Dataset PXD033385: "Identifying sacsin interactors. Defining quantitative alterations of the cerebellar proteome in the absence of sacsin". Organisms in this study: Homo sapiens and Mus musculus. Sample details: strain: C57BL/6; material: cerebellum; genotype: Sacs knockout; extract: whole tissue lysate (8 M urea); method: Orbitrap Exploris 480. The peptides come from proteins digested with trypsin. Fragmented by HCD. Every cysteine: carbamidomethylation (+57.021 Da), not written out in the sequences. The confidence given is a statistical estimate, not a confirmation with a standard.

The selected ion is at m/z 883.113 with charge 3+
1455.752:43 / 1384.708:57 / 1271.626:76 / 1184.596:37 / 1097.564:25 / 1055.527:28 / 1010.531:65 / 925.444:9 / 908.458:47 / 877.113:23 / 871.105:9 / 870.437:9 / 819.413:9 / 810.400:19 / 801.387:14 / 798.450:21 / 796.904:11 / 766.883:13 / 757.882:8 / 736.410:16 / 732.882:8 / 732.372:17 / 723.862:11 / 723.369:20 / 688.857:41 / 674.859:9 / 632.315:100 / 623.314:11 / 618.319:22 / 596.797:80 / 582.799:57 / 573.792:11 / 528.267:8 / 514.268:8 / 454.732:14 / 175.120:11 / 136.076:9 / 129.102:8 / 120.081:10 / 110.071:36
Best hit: ERSLLHGDFHALSSSPDLFSYIR
Match confidence: 0.98
PTMs: none | Chemical formula: C119H179N33O36 | Matched intensity: 84% | Bonds covered: 11 of 22 | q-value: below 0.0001 | Source protein: Amino acid transporter heavy chain SLC3A2 (Slc3a2, P10852) | Protein positions: 426-448 | Taxon: Mus musculus | Precursor neutral mass: 2646.317 Da
Explained peaks: [(175.120, "y1 +R"), (798.450, "y6"), (1010.531, "y8 +PD"), (1097.564, "y9 +S"), (1184.596, "y10 +S"), (1271.626, "y11 +S"), (1384.708, "y12 +L"), (1455.752, "y13 +A"), (796.904, "y14++ +H"), (870.437, "y15++ +F"), (736.410, "b6"), (908.458, "b8 +GD"), (454.732, "b8++"), (1055.527, "b9 +F"), (528.267, "b9++"), (596.797, "b10++ +H"), (632.315, "b11++ +A"), (688.857, "b12++ +L"), (732.372, "b13++ +S"), (925.444, "b17++"), (623.314, "b11-H2O++"), (723.369, "b13-H2O++"), (723.862, "b13-NH3++"), (766.883, "b14-H2O++"), (810.400, "b15-H2O++"), (877.113, "precursor-H2O+++"), (110.071, "Imm-H"), (120.081, "Imm-F"), (136.076, "Imm-Y")]